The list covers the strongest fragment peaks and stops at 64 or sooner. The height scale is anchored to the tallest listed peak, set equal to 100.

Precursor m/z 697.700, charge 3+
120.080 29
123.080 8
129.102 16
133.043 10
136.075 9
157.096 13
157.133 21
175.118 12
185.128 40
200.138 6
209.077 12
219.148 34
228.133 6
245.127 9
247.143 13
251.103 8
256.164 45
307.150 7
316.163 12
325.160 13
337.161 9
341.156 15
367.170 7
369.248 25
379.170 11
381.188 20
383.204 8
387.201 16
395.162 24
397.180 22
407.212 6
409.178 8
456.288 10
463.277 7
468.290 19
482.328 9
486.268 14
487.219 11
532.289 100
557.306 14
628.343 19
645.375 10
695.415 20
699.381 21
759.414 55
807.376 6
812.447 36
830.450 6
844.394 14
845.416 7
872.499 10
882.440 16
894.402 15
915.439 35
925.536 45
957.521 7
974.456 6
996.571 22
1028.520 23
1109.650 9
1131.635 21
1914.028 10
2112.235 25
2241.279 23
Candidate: FVPFAAVAAANC(cam)INIPLM(ox)R, probability 90%
PTMs: carbamidomethylation on C12 and oxidation on M18 | Share of listed intensity explained: 34% | Bond coverage: 6 of 18
What each peak is:
120.080 29 immonium F
123.080 8 ?
129.102 16 ?
133.043 10 immonium C(cam)
136.075 9 ?
157.096 13 ?
157.133 21 ?
175.118 12 y1
185.128 40 ?
200.138 6 ?
209.077 12 ?
219.148 34 a2
228.133 6 ?
245.127 9 ?
247.143 13 b2
251.103 8 ?
256.164 45 ?
307.150 7 ?
316.163 12 int. PFA
325.160 13 ?
337.161 9 ?
341.156 15 ?
367.170 7 ?
369.248 25 ?
379.170 11 ?
381.188 20 ?
383.204 8 ?
387.201 16 int. PFAA
395.162 24 ?
397.180 22 ?
407.212 6 ?
409.178 8 ?
456.288 10 ?
463.277 7 ?
468.290 19 y4-CH4SO
482.328 9 ?
486.268 14 int. PFAAV
487.219 11 ?
532.289 100 y4
557.306 14 int. PFAAVA
628.343 19 y5-NH3
645.375 10 y5
695.415 20 y6-CH4SO
699.381 21 ?
759.414 55 y6
807.376 6 ?
812.447 36 ?
830.450 6 ?
844.394 14 ?
845.416 7 ?
872.499 10 y7
882.440 16 ?
894.402 15 ?
915.439 35 ?
925.536 45 ?
957.521 7 ?
974.456 6 ?
996.571 22 ?
1028.520 23 ?
1109.650 9 ?
1131.635 21 ?
1914.028 10 ?
2112.235 25 ?
2241.279 23 ?

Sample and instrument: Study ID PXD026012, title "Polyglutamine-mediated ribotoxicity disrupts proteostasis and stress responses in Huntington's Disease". The study's record names Homo sapiens and Mus musculus. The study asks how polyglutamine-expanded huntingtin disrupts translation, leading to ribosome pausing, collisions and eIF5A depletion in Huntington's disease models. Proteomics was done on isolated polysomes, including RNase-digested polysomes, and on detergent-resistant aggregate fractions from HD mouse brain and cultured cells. The sample: method: HCD, Orbitrap MS/MS peak list (MaxQuant). Enzymatic digestion was performed using trypsin. Charge deconvolution was applied to those fragments whose charge was readable.